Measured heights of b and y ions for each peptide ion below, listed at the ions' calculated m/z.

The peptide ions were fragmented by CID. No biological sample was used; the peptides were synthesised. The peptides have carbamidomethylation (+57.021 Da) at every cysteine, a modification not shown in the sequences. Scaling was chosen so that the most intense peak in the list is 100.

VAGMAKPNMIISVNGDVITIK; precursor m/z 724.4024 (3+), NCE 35
> 260.197 <3> y2
> 359.175 <2> b4
> 361.245 <24> y3
> 430.212 <5> b5
> 450.725 <6> b9^2+
> 474.329 <14> y4
> 479.782 <2> y9^2+
> 507.267 <23> b10^2+
> 523.298 <7> y10^2+
> 558.307 <14> b6
> 563.809 <19> b11^2+
> 573.397 <4> y5
> 579.840 <12> y11^2+
> 607.325 <32> b12^2+
> 636.382 <5> y12^2+
> 655.360 <3> b7
> 656.859 <6> b13^2+
> 688.424 <9> y6
> 701.902 <2> y13^2+
> 713.881 <27> b14^2+
> 742.392 <9> b15^2+
> 745.445 <42> y7
> 769.403 <6> b8
> 799.905 <3> b16^2+
> 807.450 <1> y15^2+
> 849.439 <22> b17^2+
> 859.488 <100> y8
> 871.498 <1> y16^2+
> 900.443 <22> b9
> 905.981 <44> b18^2+
> 907.016 <22> y17^2+
> 956.505 <17> b19^2+
> 958.557 <20> y9
> 972.536 <1> y18^2+
> 1001.047 <10> y19^2+
> 1013.047 <2> b20^2+
> 1013.527 <66> b10
> 1036.566 <2> y20^2+
> 1045.589 <37> y10
> 1126.611 <14> b11
> 1158.673 <14> y11
> 1213.643 <2> b12

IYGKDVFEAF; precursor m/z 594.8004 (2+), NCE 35
> 237.123 <16> y2
> 277.155 <21> b2
> 334.176 <2> b3
> 366.166 <6> y3
> 412.221 <2> b7^2+
> 428.216 <1> y7^2+
> 456.727 <1> y8^2+
> 462.271 <5> b4
> 476.742 <12> b8^2+
> 512.261 <100> b9^2+
> 513.234 <12> y4
> 538.258 <7> y9^2+
> 577.298 <11> b5
> 612.303 <2> y5
> 676.366 <21> b6
> 727.330 <1> y6
> 823.435 <15> b7
> 855.425 <1> y7
> 912.446 <58> y8
> 952.477 <35> b8
> 1023.515 <33> b9
> 1075.510 <6> y9

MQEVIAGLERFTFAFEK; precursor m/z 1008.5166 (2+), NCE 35
> 389.149 <25> b3
> 423.224 <27> y3
> 488.217 <24> b4
> 494.261 <26> y4
> 523.277 <4> y8^2+
> 564.298 <3> b10^2+
> 601.301 <13> b5
> 637.832 <3> b11^2+
> 641.329 <31> y5
> 644.340 <5> y10^2+
> 672.339 <7> b6
> 672.851 <11> y11^2+
> 688.356 <7> b12^2+
> 708.370 <9> y12^2+
> 729.360 <14> b7
> 742.377 <16> y6
> 761.890 <7> b13^2+
> 764.912 <20> y13^2+
> 797.408 <17> b14^2+
> 814.446 <51> y14^2+
> 842.444 <10> b8
> 870.943 <14> b15^2+
> 878.967 <33> y15^2+
> 889.445 <25> y7
> 935.464 <24> b16^2+
> 942.996 <16> y16^2+
> 971.487 <25> b9
> 1045.547 <43> y8
> 1127.588 <21> b10
> 1174.589 <34> y9
> 1274.656 <30> b11
> 1287.673 <23> y10
> 1344.695 <88> y11
> 1375.704 <34> b12
> 1415.732 <100> y12
> 1522.772 <45> b13
> 1528.816 <47> y13
> 1593.809 <70> b14
> 1627.884 <9> y14
> 1740.878 <53> b15
> 1756.927 <13> y15
> 1869.920 <35> b16

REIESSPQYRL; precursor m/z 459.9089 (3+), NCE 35
> 226.137 <2> y3^2+
> 338.692 <100> y5^2+
> 351.674 <3> b6^2+
> 382.208 <6> y6^2+
> 399.235 <2> b3
> 425.725 <2> y7^2+
> 451.266 <10> y3
> 528.278 <4> b4
> 579.325 <3> y4
> 615.310 <4> b5
> 623.812 <7> b10^2+
> 676.378 <16> y5
> 702.342 <35> b6

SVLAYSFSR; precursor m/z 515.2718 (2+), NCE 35
> 175.119 <10> y1
> 187.108 <34> b2
> 262.151 <9> y2
> 300.192 <41> b3
> 330.161 <2> y5^2+
> 365.680 <4> y6^2+
> 371.229 <46> b4
> 409.219 <20> y3
> 422.222 <78> y7^2+
> 471.756 <8> y8^2+
> 496.251 <47> y4
> 534.292 <18> b5
> 621.324 <12> b6
> 659.315 <90> y5
> 730.352 <64> y6
> 768.393 <4> b7
> 843.436 <100> y7
> 855.425 <5> b8

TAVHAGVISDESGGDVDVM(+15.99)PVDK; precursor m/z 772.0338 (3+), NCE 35
> 262.140 <11> y2
> 409.219 <4> b4
> 410.199 <2> y7^2+
> 458.261 <69> y4
> 459.734 <11> y8^2+
> 476.248 <2> b10^2+
> 480.257 <1> b5
> 517.247 <1> y9^2+
> 537.278 <2> b6
> 540.770 <7> b11^2+
> 545.758 <2> y10^2+
> 574.269 <16> y11^2+
> 584.286 <11> b12^2+
> 605.296 <44> y5
> 612.796 <12> b13^2+
> 617.785 <12> y12^2+
> 636.346 <9> b7
> 641.307 <14> b14^2+
> 682.306 <4> y13^2+
> 698.821 <78> b15^2+
> 704.365 <30> y6
> 739.819 <43> y14^2+
> 748.355 <100> b16^2+
> 749.430 <37> b8
> 783.335 <2> y15^2+
> 805.868 <53> b17^2+
> 819.392 <83> y7
> 836.462 <4> b9
> 855.402 <58> b18^2+
> 889.412 <2> y17^2+
> 918.460 <31> y8
> 928.920 <96> b19^2+
> 951.489 <5> b10
> 953.441 <1> y19^2+
> 977.447 <4> b20^2+
> 1021.970 <17> y20^2+
> 1026.981 <47> b21^2+
> 1033.487 <15> y9
> 1071.505 <6> y21^2+
> 1080.532 <16> b11
> 1084.494 <21> b22^2+
> 1090.509 <10> y10
> 1147.530 <17> y11
> 1167.564 <7> b12
> 1234.562 <6> y12
> 1396.634 <2> b15

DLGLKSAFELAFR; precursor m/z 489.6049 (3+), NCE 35
> 175.119 <6> y1
> 229.118 <14> b2
> 253.658 <9> y4^2+
> 286.140 <3> b3
> 318.179 <4> y5^2+
> 322.187 <17> y2
> 343.198 <3> b7^2+
> 391.713 <3> y6^2+
> 393.224 <39> y3
> 399.224 <9> b4
> 416.732 <9> b8^2+
> 427.232 <3> y7^2+
> 470.748 <4> y8^2+
> 481.253 <56> b9^2+
> 506.309 <23> y4
> 527.319 <3> b5
> 534.795 <10> y9^2+
> 537.795 <26> b10^2+
> 573.314 <14> b11^2+
> 591.338 <3> y10^2+
> 619.848 <100> y11^2+
> 635.351 <8> y5
> 676.390 <2> y12^2+
> 685.388 <6> b7
> 832.456 <6> b8
> 961.499 <9> b9

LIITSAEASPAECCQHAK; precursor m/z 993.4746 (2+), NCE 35
> 340.259 <1> b3
> 355.209 <3> y3
> 441.307 <2> b4
> 528.339 <2> b5
> 550.734 <8> y9^2+
> 594.250 <1> y10^2+
> 599.376 <3> b6
> 643.298 <3> y5
> 694.290 <2> y12^2+
> 728.419 <8> b7
> 729.809 <4> y13^2+
> 773.325 <10> y14^2+
> 799.456 <9> b8
> 803.329 <15> y6
> 823.849 <12> y15^2+
> 880.391 <13> y16^2+
> 884.903 <1> b16^2+
> 886.488 <13> b9
> 920.422 <3> b17^2+
> 932.371 <13> y7
> 936.933 <5> y17^2+
> 1003.408 <2> y8
> 1054.578 <2> b11
> 1100.461 <100> y9
> 1183.620 <2> b12
> 1187.493 <58> y10
> 1258.530 <32> y11
> 1387.573 <21> y12
> 1458.610 <10> y13
> 1503.682 <2> b14
> 1545.642 <4> y14
> 1631.740 <2> b15
> 1646.690 <4> y15
> 1768.799 <3> b16

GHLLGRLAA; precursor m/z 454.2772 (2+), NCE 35
> 195.088 <67> b2
> 308.172 <76> b3
> 317.693 <4> b6^2+
> 357.237 <1> y7^2+
> 374.235 <13> b7^2+
> 409.753 <96> b8^2+
> 421.256 <23> b4
> 425.767 <7> y8^2+
> 430.277 <3> y4
> 478.277 <2> b5
> 487.299 <54> y5
> 600.383 <100> y6
> 634.378 <3> b6
> 713.467 <97> y7
> 747.462 <3> b7
> 818.500 <1> b8

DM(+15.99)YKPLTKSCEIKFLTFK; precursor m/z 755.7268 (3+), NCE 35
> 263.070 <6> b2
> 294.181 <4> y2
> 328.194 <1> y5^2+
> 395.229 <4> y3
> 426.133 <7> b3
> 497.257 <3> b8^2+
> 508.313 <3> y4
> 513.305 <3> y8^2+
> 554.228 <4> b4
> 593.320 <7> y9^2+
> 620.789 <4> b10^2+
> 636.836 <7> y10^2+
> 651.281 <4> b5
> 655.381 <14> y5
> 685.310 <7> b11^2+
> 700.884 <10> y11^2+
> 741.852 <11> b12^2+
> 764.365 <3> b6
> 783.476 <14> y6
> 805.899 <6> b13^2+
> 807.950 <4> y13^2+
> 856.476 <100> y14^2+
> 865.412 <7> b7
> 879.434 <7> b14^2+
> 896.560 <10> y7
> 920.524 <17> y15^2+
> 935.976 <11> b15^2+
> 986.500 <10> b16^2+
> 993.507 <9> b8
> 1002.055 <21> y16^2+
> 1025.603 <6> y8
> 1060.034 <7> b17^2+
> 1075.573 <1> y17^2+
> 1185.634 <6> y9
> 1272.666 <6> y10